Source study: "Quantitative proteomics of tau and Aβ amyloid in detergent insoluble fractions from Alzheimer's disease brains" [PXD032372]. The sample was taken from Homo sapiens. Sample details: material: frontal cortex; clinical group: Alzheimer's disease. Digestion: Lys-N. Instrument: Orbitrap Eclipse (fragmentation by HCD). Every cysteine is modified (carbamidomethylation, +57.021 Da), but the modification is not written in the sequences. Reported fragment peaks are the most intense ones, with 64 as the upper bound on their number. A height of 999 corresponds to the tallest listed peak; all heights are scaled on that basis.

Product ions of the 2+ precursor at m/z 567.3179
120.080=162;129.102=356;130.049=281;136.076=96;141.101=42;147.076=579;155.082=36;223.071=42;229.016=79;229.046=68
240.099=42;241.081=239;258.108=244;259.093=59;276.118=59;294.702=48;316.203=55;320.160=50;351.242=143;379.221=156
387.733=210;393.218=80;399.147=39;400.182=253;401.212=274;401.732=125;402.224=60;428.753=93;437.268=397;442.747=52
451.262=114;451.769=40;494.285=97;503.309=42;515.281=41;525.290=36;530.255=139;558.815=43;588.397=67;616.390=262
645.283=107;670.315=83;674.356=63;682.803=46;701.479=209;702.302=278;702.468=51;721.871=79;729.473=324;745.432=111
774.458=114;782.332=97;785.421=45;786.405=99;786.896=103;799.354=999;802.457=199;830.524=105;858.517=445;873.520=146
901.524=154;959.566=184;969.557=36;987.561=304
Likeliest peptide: KRAFLIEEQ
Estimated probability: 98%
Mods: none; Theoretical neutral mass: 1132.6241 Da; Bonds covered: 5 of 8; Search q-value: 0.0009; Organism: Homo sapiens; Residues whose order the peaks leave open: K1-F4
Interpreted peaks:
120.080=162 <imm(F)>;129.102=356 <n/a>;130.049=281 <y1-NH3>;136.076=96 <n/a>;141.101=42 <n/a>;147.076=579 <y1>;155.082=36 <n/a>;223.071=42 <n/a>;229.016=79 <n/a>;229.046=68 <n/a>
240.099=42 <n/a>;241.081=239 <n/a>;258.108=244 <y2-H2O>;259.093=59 <y2-NH3>;276.118=59 <y2>;294.702=48 <n/a>;316.203=55 <n/a>;320.160=50 <n/a>;351.242=143 <n/a>;379.221=156 <n/a>
387.733=210 <n/a>;393.218=80 <n/a>;399.147=39 <n/a>;400.182=253 <n/a>;401.212=274 <n/a>;401.732=125 <n/a>;402.224=60 <n/a>;428.753=93 <n/a>;437.268=397 <n/a>;442.747=52 <n/a>
451.262=114 <n/a>;451.769=40 <n/a>;494.285=97 <b8++>;503.309=42 <b4>;515.281=41 <n/a>;525.290=36 <n/a>;530.255=139 <n/a>;558.815=43 <n/a>;588.397=67 <a5>;616.390=262 <b5>
645.283=107 <n/a>;670.315=83 <n/a>;674.356=63 <n/a>;682.803=46 <n/a>;701.479=209 <a6>;702.302=278 <n/a>;702.468=51 <n/a>;721.871=79 <n/a>;729.473=324 <b6>;745.432=111 <n/a>
774.458=114 <n/a>;782.332=97 <n/a>;785.421=45 <n/a>;786.405=99 <n/a>;786.896=103 <n/a>;799.354=999 <n/a>;802.457=199 <n/a>;830.524=105 <a7>;858.517=445 <b7>;873.520=146 <n/a>
901.524=154 <n/a>;959.566=184 <a8>;969.557=36 <b8-H2O>;987.561=304 <b8>